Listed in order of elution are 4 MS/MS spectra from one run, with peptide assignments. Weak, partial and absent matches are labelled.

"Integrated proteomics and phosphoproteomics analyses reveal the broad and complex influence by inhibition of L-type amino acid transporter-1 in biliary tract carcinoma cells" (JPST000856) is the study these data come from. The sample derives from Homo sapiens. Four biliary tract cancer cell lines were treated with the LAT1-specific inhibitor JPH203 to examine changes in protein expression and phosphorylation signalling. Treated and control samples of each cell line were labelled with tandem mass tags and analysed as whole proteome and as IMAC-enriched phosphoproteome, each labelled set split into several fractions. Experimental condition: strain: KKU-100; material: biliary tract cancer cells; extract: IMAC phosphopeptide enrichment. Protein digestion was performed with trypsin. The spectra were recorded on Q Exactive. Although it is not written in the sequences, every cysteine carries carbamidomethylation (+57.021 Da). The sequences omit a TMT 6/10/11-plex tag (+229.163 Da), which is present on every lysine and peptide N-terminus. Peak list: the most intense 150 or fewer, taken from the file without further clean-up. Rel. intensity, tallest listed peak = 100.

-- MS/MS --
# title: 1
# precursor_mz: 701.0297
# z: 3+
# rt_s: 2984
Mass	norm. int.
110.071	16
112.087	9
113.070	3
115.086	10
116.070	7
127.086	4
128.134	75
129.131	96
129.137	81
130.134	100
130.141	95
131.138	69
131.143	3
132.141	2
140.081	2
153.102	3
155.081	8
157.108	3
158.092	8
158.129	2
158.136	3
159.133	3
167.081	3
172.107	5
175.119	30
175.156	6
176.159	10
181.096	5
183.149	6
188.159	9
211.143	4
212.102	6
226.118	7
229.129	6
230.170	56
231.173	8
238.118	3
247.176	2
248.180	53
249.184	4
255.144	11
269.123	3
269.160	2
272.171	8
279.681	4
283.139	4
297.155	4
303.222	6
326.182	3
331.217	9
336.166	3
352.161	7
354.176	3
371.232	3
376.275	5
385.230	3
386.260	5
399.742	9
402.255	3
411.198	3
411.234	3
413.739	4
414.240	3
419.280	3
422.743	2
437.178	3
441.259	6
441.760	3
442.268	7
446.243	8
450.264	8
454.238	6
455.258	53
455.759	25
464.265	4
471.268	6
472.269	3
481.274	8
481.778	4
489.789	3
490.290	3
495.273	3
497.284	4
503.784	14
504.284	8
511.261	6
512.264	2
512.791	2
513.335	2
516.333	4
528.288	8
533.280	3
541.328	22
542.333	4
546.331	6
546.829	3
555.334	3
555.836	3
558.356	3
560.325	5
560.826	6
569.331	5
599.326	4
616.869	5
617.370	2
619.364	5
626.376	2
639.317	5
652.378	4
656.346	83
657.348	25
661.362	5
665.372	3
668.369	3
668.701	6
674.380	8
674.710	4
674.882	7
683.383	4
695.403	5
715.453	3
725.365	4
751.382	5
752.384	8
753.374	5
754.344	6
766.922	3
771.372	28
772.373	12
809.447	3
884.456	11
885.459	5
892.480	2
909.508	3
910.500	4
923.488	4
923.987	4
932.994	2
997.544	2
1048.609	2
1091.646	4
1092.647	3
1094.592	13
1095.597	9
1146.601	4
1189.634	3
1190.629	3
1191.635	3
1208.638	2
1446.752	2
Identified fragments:
112.087: immonium R-17
127.086: PG-28 internal
128.134: tag reporter
129.131: tag reporter
129.137: tag reporter
130.134: tag reporter
130.141: tag reporter
131.138: tag reporter
131.143: tag reporter
132.141: tag reporter iso1
155.081: PG internal
157.108: y1-18
158.092: y1-17
175.119: y1
183.149: PL-28 internal
211.143: PL internal
212.102: PGG internal
226.118: AGP internal
229.129: y2-17
230.170: whole tag
231.173: whole tag iso1
269.123: PGGG internal
279.681: b3(2+)
283.139: GAGP internal
297.155: PGAA internal
303.222: a1
331.217: b1
385.230: b6(2+)
402.255: b2
413.739: b7(2+)
414.240: b7(2+) iso1
454.238: y5-17
455.258: b8-98(2+)
455.759: b8-98(2+) iso1
471.268: y5
472.269: y5 iso1
503.784: b9-98(2+)
504.284: b9-98(2+) iso1
511.261: y6-17
512.264: y6-17 iso1
528.288: y6
541.328: b3-17
542.333: b3-17 iso1
558.356: b3
560.325: b10-98(2+)
560.826: b10-98(2+) iso1
599.326: y7
616.869: b11-98(2+)
617.370: b11-98(2+) iso1
639.317: y8-17
656.346: y8
657.348: y8 iso1
668.369: prec-98(3+)
668.701: prec-98(3+) iso1
674.380: b12-98(2+)
674.882: b12-98(2+) iso1
695.403: b5-17
754.344: y9-17
766.922: b15-98(2+)
771.372: y9
772.373: y9 iso1
809.447: b7-17
884.456: y10
885.459: y10 iso1
909.508: b8-98
997.544: y11
1094.592: y12
1095.597: y12 iso1
Suggested sequence: TARPGGGT[Phospho]PLLN[Deamidated]GAGPGAAR
Match confidence: very likely
Also possible: none found
Calculated monoisotopic mass: 2100.0680 Da
Source protein: H(+)/Cl(-) exchange transporter 7 (CLCN7, P51798)
Species: Homo sapiens

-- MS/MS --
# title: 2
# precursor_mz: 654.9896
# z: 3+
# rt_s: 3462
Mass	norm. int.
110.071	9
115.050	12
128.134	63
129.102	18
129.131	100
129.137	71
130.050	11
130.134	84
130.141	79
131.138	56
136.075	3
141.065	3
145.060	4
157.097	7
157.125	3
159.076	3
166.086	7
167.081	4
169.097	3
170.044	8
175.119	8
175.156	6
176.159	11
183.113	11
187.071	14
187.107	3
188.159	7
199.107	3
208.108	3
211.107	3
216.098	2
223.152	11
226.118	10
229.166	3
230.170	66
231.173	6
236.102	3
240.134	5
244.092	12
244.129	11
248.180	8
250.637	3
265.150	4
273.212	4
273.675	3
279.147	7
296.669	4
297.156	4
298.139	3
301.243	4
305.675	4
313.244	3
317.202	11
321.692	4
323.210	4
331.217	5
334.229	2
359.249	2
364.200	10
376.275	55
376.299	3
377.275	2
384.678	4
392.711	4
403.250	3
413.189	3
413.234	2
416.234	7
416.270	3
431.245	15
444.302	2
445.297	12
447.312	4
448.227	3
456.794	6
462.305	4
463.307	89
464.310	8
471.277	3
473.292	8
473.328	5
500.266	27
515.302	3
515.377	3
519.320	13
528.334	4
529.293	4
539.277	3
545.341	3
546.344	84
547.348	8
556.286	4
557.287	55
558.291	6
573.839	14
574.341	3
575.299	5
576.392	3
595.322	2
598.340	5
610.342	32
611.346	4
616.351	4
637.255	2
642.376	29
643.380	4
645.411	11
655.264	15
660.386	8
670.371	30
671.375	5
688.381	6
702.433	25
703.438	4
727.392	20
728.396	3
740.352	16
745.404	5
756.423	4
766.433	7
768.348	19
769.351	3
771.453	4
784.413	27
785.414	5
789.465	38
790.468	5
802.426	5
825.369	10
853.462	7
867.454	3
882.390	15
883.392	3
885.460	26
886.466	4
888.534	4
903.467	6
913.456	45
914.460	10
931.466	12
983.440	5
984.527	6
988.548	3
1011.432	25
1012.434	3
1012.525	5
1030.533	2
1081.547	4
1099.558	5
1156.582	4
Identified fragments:
115.050: GG internal
128.134: tag reporter
129.102: GV-28 internal
129.131: tag reporter
129.137: tag reporter
130.134: tag reporter
130.141: tag reporter
131.138: tag reporter
145.060: SG internal
157.097: GV internal
159.076: GE-28 internal
169.097: VS-18 internal
187.071: GE internal
187.107: VS internal
223.152: y2-18(2+)
226.118: VSG-18 internal
230.170: whole tag
231.173: whole tag iso1
244.092: GGE internal
244.129: VSG internal
273.675: y3-64(2+)
296.669: y3-18(2+)
305.675: y3(2+)
317.202: b1
359.249: y1-17
376.275: y1
377.275: y1 iso1
403.250: a2
413.234: b2-18
431.245: b2
445.297: y2-18
463.307: y2
464.310: y2 iso1
500.266: b3-98
546.344: y3-64
547.348: y3-64 iso1
557.287: b4-98
558.291: b4-98 iso1
610.342: y3
611.346: y3 iso1
637.255: b4-18
645.411: y4-64
670.371: b5-98
671.375: b5-98 iso1
702.433: y5-64
703.438: y5-64 iso1
727.392: b6-98
728.396: b6-98 iso1
740.352: a5
766.433: y5
768.348: b5
769.351: b5 iso1
784.413: b7-98
785.414: b7-98 iso1
789.465: y6-64
790.468: y6-64 iso1
825.369: b6
853.462: y6
882.390: b7
883.392: b7 iso1
888.534: y7-64
913.456: b8-98
914.460: b8-98 iso1
983.440: a8
1011.432: b8
1012.434: b8 iso1
1012.525: b9-98
1099.558: b10-98
1156.582: b11-98
Suggested sequence: SNS[Phospho]GLGGEVSGVM[Oxidation]SK
Match confidence: near certain
Also possible: none found
Calculated monoisotopic mass: 1961.9535 Da
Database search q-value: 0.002
Source protein: LIM domain-containing protein 1 (LIMD1, Q9UGP4)
Species: Homo sapiens

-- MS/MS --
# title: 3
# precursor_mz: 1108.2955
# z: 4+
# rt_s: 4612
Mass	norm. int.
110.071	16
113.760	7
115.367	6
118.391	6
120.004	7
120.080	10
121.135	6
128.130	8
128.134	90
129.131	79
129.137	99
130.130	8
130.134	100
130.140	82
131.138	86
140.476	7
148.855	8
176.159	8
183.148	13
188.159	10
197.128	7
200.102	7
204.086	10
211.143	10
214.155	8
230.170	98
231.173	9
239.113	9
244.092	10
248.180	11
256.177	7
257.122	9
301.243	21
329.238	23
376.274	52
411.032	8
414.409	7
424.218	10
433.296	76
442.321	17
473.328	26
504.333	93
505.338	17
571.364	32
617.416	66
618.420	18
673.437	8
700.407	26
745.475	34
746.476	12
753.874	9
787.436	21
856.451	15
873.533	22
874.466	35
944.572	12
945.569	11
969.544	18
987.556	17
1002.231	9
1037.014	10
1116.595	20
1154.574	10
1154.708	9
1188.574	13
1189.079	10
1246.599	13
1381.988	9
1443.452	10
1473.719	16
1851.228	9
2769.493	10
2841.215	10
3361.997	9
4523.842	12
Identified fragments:
110.071: immonium H
128.130: tag reporter
128.134: tag reporter
129.131: tag reporter
129.137: tag reporter
130.130: tag reporter
130.134: tag reporter
130.140: tag reporter
131.138: tag reporter
183.148: PL-28 internal
200.102: AQ internal
211.143: PL internal
230.170: whole tag
231.173: whole tag iso1
244.092: EN internal
257.122: QQ internal
301.243: a1
329.238: b1
376.274: y1
433.296: y2
442.321: b2
504.333: y3
505.338: y3 iso1
571.364: b3
617.416: y4
618.420: y4 iso1
700.407: b4
745.475: y5
746.476: y5 iso1
787.436: b5
856.451: b6-18
873.533: y6
874.466: b6
944.572: y7
945.569: y7 iso1
969.544: b7-18
987.556: b7
1037.014: b16(2+)
1116.595: b8
1154.708: y9
1188.574: b19-98(2+)
1189.079: b19-98(2+) iso1
1473.719: b11
Suggested sequence: VLEESSIENQDVSQERPHS[Phospho]N[Deamidated]GELQDSGPLAQQLAGK selected as M+1
Match confidence: toss-up
Also possible: VLEESSIENQDVSQERPHS[Phospho]NGELQDSGPLAQQLAGK selected as M+2 - long shot; VLEESSIENQDVSQERPHSNGELQDS[Phospho]GPLAQQLAGK selected as M+2 - long shot; VLEESSIENQDVS[Phospho]QERPHSNGELQDSGPLAQQLAGK selected as M+2 - long shot
Source protein: Bridge-like lipid transfer protein family member 3A (BLTP3A, Q6BDS2)
Species: Homo sapiens

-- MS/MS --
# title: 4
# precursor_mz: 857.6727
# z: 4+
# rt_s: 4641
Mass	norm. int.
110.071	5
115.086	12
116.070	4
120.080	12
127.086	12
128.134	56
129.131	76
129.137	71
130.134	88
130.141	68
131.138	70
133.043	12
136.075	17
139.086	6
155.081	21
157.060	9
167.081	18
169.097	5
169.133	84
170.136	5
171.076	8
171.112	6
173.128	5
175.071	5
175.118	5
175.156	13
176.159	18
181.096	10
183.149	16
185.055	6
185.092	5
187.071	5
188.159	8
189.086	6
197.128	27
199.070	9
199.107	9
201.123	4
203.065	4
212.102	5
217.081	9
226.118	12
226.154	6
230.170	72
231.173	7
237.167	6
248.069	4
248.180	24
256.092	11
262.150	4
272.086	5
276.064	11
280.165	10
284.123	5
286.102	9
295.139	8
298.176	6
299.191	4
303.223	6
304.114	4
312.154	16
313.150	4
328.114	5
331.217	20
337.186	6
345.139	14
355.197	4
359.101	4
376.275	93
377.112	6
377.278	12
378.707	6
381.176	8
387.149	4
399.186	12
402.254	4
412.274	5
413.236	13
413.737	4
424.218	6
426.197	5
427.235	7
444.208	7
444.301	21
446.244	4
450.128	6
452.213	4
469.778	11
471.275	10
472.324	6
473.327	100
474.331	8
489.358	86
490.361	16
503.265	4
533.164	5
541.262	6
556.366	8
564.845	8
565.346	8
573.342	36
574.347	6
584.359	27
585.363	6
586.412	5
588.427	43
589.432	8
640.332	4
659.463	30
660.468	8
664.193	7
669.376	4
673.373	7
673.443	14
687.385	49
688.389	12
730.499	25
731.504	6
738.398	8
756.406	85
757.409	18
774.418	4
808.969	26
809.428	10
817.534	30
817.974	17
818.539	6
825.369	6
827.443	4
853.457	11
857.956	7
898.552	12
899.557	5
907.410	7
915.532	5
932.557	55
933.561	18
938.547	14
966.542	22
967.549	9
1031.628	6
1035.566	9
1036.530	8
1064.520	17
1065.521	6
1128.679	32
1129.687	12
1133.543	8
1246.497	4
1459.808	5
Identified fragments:
127.086: GP-28 internal
128.134: tag reporter
129.131: tag reporter
129.137: tag reporter
130.134: tag reporter
130.141: tag reporter
131.138: tag reporter
133.043: immonium C(cam)
155.081: GP internal
157.060: SS-18 internal
169.133: PV-28 internal
170.136: PV-28 internal iso1
171.076: TS-18 internal
171.112: AV internal
173.128: IS-28 internal
175.071: SS internal
185.055: SD-18 internal
187.071: EG internal
189.086: TS internal
197.128: PV internal
199.070: DT-18 internal
201.123: IS internal
203.065: SD internal
217.081: DT internal
230.170: whole tag
231.173: whole tag iso1
248.069: SC internal
276.064: CD internal
280.165: PIS-18 internal
284.123: EGP internal
286.102: DTS-18 internal
298.176: PIS internal
303.223: a1
304.114: DTS internal
312.154: PVN[Deamidated] internal
331.217: b1
345.139: N[Deamidated]SAA internal
359.101: CDT-18 internal
376.275: y1
377.112: CDT internal
377.278: y1 iso1
399.186: PVN[Deamidated]S internal
444.301: b2
450.128: SSCD internal
489.358: y2
490.361: y2 iso1
541.262: PVN[Deamidated]SAA internal
564.845: y9(2+)
565.346: y9(2+) iso1
573.342: b3
574.347: b3 iso1
588.427: y3
589.432: y3 iso1
659.463: y4
660.468: y4 iso1
669.376: b4-18
687.385: b4
688.389: b4 iso1
730.499: y5
731.504: y5 iso1
756.406: b5-98
757.409: b5-98 iso1
817.534: y6
818.539: y6 iso1
853.457: b6-98
915.532: y7-17
932.557: y7
933.561: y7 iso1
966.542: b7-98
967.549: b7-98 iso1
1031.628: y8
1036.530: a7
1064.520: b7
1065.521: b7 iso1
1128.679: y9
1129.687: y9 iso1
1133.543: b8-18
Suggested sequence: TLENS[Phospho]PISSCDTSDTEGPVPVN[Deamidated]SAAVLK
Match confidence: very likely
Also possible: none found
Calculated monoisotopic mass: 3426.6519 Da
Source protein: Actin filament-associated protein 1 (AFAP1, Q8N556)
Species: Homo sapiens